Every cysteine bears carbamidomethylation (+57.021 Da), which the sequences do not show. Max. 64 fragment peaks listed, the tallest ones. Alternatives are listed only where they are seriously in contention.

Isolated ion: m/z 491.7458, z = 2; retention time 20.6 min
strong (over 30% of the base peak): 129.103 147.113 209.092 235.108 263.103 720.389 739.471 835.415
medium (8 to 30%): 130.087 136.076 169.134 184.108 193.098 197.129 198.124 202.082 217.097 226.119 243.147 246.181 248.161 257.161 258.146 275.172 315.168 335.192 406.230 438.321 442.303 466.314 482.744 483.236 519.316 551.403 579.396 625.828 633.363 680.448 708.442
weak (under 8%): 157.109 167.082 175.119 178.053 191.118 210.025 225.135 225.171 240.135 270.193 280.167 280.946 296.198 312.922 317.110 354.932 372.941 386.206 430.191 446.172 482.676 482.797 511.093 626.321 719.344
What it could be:
1. FDSNIASTK [99%]
Elemental formula: C42H67N11O16 | Theoretical neutral mass: 981.4767 Da | Precursor error: +0.3 ppm | Protein match: WD40-like domain-containing protein (DDB_G0289701, Q54H52)
Assignments: [(129.103, "y1-H2O"), (130.087, "y1-NH3"), (147.113, "y1"), (235.108, "a2"), (248.161, "y2"), (263.103, "b2"), (315.168, "internal SNI"), (317.110, "internal DSN"), (335.192, "y3"), (386.206, "internal SNIA"), (406.230, "y4"), (430.191, "internal DSNI"), (446.172, "b4-H2O"), (482.744, "p-H2O²⁺"), (483.236, "p-NH3²⁺"), (519.316, "y5"), (633.363, "y6"), (720.389, "y7"), (835.415, "y8")]

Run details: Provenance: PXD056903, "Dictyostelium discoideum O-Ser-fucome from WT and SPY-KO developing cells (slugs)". Species sampled: Dictyostelium discoideum. Experimental condition: strain: AX3; genotype: wild type; treatment: immunoprecipitation with anti-O-Ser-fucose antibody; extract: anti-FOS immunoprecipitate. Protein digestion was performed with trypsin. Tandem mass spectra were obtained on Q Exactive Plus by means of HCD fragmentation.